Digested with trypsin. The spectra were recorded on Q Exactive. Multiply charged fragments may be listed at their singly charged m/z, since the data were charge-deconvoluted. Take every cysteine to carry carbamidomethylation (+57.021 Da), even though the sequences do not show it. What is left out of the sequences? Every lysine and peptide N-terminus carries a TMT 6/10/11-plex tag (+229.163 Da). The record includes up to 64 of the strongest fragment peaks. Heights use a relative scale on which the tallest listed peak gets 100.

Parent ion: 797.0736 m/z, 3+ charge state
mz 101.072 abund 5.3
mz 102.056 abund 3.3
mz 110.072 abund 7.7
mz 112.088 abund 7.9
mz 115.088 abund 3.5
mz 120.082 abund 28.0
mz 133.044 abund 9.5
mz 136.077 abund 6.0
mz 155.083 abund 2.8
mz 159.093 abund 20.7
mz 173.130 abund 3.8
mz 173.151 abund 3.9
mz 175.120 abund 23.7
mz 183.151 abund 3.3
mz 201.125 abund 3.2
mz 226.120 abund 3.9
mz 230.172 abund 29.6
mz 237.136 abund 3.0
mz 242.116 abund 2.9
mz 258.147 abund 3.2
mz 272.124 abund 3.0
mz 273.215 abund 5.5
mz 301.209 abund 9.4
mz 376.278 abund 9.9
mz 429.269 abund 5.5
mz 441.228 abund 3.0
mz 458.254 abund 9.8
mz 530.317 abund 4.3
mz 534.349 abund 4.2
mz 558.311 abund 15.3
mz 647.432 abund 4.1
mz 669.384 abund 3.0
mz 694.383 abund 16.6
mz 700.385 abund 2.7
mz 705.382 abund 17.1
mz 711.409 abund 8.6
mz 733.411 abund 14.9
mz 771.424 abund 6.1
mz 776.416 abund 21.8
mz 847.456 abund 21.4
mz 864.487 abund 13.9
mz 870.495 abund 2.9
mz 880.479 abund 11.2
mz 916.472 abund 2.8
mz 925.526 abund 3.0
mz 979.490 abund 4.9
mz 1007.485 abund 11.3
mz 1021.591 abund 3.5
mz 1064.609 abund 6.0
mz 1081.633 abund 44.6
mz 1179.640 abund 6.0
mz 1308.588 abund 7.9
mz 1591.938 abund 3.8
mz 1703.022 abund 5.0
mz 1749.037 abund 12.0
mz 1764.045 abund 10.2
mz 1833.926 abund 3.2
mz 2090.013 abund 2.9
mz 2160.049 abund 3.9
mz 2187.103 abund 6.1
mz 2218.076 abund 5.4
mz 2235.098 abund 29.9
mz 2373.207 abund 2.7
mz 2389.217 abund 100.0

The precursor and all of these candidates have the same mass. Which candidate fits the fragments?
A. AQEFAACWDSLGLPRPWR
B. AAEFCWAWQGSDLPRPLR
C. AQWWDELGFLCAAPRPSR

Answer: A
Number of matched b and y ions: 12 for A, 2 for B and 3 for C.

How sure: 99%
Identified fragments:
- imm(Q), 101.072
- imm(E), 102.056
- imm(R-NH3), 112.088
- imm(F), 120.082
- imm(C(cam)), 133.044
- imm(W), 159.093
- SL-CO internal, 173.130
- y1+, 175.120
- SL internal, 201.125
- intact tag, 230.172
- SLG internal, 258.147
- a1+, 273.215
- b1+, 301.209
- b2+, 429.269
- y3-NH3+, 441.228
- y3+, 458.254
- a3+, 530.317
- b3+, 558.311
- y5-NH3+, 694.383
- b4+, 705.382
- y5+, 711.409
- b5+, 776.416
- b6+, 847.456
- y7-NH3+, 864.487
- a7+, 979.490
- b7+, 1007.485
- y9-NH3+, 1064.609
- y9+, 1081.633
- y10-NH3+, 1179.640
- b9+, 1308.588
- precursor+, 2389.217